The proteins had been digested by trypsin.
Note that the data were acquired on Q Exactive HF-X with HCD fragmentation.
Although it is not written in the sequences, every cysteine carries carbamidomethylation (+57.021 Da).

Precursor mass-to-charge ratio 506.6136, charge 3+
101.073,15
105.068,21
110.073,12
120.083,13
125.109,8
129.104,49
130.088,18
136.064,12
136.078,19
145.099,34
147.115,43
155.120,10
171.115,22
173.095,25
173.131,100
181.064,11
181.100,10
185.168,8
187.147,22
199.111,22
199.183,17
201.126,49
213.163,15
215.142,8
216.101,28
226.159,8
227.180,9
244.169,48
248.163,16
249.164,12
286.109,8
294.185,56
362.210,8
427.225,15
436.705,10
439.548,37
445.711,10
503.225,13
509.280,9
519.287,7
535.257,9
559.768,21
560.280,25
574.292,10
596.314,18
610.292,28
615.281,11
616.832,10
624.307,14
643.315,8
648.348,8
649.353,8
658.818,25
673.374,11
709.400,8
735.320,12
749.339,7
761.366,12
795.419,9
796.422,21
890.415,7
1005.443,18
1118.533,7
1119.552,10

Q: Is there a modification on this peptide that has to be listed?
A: Yes (deamidation on N9).

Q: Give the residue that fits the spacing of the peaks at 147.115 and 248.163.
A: A difference of 101.048 is observed; it matches threonine (T), residue mass 101.048.

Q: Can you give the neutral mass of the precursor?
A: By the relation M = (m/z − 1.00728) × 3, M is 1516.819 Da.

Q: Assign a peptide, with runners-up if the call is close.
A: TALILEKDN[+0.9840]GDVTK - high

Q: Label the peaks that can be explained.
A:
147.115	y1
248.163	y2
519.287	y5
749.339	y7
1119.552	y10
560.280	y10 2+
616.832	y11 2+
673.374	y12 2+
173.095	b2
129.104	y1-H2O
130.088	y1-NH3
145.099	a2

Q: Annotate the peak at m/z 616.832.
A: m/z 616.832 corresponds to y11 2+, i.e. the last 11 residues (ILEKDNGDVTK), charge 2+.

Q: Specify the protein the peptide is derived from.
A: Acyl--CoA ligase (CNY62_06000, A0A1D2KGC6, Brochothrix thermosphacta), residues 26 to 39; the same sequence is also encoded elsewhere (other genes: 1).